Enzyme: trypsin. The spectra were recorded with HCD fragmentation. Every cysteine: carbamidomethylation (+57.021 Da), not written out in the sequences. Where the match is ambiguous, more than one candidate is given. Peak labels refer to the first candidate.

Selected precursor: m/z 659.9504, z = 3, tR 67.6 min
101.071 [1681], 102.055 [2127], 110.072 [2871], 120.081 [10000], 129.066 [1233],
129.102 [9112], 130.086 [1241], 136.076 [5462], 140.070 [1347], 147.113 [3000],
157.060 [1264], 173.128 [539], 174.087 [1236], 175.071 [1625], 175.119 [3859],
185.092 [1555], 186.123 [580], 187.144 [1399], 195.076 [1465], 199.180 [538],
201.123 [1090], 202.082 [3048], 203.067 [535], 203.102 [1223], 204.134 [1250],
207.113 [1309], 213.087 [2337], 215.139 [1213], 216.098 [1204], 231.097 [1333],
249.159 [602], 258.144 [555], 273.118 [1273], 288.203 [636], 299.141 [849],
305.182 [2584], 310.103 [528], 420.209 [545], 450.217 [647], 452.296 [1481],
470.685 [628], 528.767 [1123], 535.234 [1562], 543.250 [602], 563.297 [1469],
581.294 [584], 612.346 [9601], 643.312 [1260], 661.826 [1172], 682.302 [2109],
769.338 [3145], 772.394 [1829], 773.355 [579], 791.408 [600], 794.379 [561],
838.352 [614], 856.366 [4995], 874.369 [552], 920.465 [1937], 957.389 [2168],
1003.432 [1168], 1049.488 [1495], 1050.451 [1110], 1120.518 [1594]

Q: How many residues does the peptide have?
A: 18 residues in total.

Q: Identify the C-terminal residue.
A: Lysine, K.

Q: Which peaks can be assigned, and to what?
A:
120.08: imm(F)
129.10: y1-H2O
856.37: y8
769.34: y7
147.11: y1
305.18: y3
213.09: b2-H2O
957.39: b9-H2O
102.06: a1
682.30: y6
101.07: imm(Q)
535.23: y5
231.10: b2
204.13: y2
130.09: y1-NH3
203.10: a2
1003.43: y9
838.35: y8-H2O
186.12: y2-H2O
874.37: y16(2+)
420.21: y4

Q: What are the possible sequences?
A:
  ETDSGKNQDFSSFDDTGK	0.99

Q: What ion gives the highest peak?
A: The m/z 120.081 peak is imm(F), meaning the immonium ion of phenylalanine.

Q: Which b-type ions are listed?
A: b2.

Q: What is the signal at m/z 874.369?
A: m/z 874.369: y16(2+), the last 16 residues (DSGKNQDFSSFDDTGK), charge 2+.

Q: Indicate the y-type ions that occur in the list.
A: y1, y2, y3, y4, y5, y6, y7, y8, y9 and y16.